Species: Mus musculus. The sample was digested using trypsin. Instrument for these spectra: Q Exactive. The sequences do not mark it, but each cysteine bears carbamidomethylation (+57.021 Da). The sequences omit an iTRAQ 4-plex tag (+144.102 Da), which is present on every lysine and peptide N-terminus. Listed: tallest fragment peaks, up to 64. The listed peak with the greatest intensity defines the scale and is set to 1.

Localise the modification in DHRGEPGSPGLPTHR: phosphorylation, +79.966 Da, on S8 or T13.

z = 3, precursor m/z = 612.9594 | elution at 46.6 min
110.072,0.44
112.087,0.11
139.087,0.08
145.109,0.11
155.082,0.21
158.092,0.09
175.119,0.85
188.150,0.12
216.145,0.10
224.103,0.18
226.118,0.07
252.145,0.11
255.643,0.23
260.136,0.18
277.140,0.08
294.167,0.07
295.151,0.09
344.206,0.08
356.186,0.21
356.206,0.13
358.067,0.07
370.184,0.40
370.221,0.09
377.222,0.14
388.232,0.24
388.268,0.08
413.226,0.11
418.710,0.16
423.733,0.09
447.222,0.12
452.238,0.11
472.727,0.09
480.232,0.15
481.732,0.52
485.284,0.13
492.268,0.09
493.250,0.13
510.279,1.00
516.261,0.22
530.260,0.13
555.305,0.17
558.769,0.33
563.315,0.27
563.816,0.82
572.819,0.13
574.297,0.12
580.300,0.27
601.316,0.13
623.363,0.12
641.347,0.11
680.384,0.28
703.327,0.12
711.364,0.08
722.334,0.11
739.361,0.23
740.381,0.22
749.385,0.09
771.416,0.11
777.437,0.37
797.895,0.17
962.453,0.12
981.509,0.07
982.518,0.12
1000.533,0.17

y4 at 510.279, y6 at 680.384 and y7 at 777.437 can be matched with the modification on S8, but not with it on T13. The site of modification is S8; the peptide is DHRGEPGS(ph)PGLPTHR.

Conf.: 99%
Assigned peaks: 175.119: y1, 413.226: y3, 510.279: y4, 255.643: y4^2, 623.363: y5, 680.384: y6, 777.437: y7, 260.136: b1, 739.361: b5, 370.184: b5^2, 418.710: b6^2, 447.222: b7^2, 158.092: y1-NH3, 294.167: y2-H2O, 295.151: y2-NH3, 492.268: y4-H2O, 493.250: y4-NH3, 423.733: y8-H3PO4^2, 1000.533: y10-H3PO4, 740.381: y14-H3PO4^2, 722.334: b5-NH3, 962.453: b8-H3PO4, 481.732: b8-H3PO4^2, 530.260: b9-H3PO4^2, 558.769: b10-H3PO4^2, 711.364: a5, 580.300: p-H3PO4^3, 155.082: internal PG, 480.232: internal HRGE, 110.072: imm(H), 112.087: imm(R-NH3), 145.109: intact tag